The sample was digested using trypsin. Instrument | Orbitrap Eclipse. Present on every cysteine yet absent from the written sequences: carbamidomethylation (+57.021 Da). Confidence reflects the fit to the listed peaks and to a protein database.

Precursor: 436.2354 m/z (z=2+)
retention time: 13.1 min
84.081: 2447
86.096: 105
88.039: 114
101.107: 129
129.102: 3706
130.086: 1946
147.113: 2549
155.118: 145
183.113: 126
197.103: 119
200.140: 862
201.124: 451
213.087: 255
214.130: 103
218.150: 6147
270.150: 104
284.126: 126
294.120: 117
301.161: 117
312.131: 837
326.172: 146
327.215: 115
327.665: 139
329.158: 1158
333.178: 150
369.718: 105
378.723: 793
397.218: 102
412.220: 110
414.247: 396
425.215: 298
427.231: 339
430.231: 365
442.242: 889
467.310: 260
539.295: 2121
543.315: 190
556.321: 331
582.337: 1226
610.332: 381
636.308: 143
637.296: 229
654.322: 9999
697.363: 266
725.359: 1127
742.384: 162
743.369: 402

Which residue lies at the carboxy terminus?
The residue is lysine (K).

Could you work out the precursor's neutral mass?
M = (m/z − 1.00728) × 2 = 870.456 Da.

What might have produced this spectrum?
  DGRLPDAK (0.99)

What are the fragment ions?
147.113 y1 +K | 218.150 y2 +A | 333.178 y3 +D | 430.231 y4 +P | 543.315 y5 +L | 378.723 y7^2+ +GR | 329.158 b3 +DGR | 442.242 b4 +L | 539.295 b5 +P | 270.150 b5^2+ | 654.322 b6 +D | 327.665 b6^2+ | 725.359 b7 +A | 129.102 y1-H2O | 130.086 y1-NH3 | 200.140 y2-H2O | 201.124 y2-NH3 | 412.220 y4-H2O | 369.718 y7-H2O^2+ | 312.131 b3-NH3 | 425.215 b4-NH3 | 636.308 b6-H2O | 637.296 b6-NH3 | 88.039 a1 | 301.161 a3 | 414.247 a4 | 697.363 a7 | 427.231 prec-H2O^2+ | 213.087 internal PD | 214.130 internal GR | 284.126 internal PDA | 326.172 internal LPD | 327.215 internal GRL | 84.081 imm K-NH3 | 86.096 imm L/I | 101.107 imm K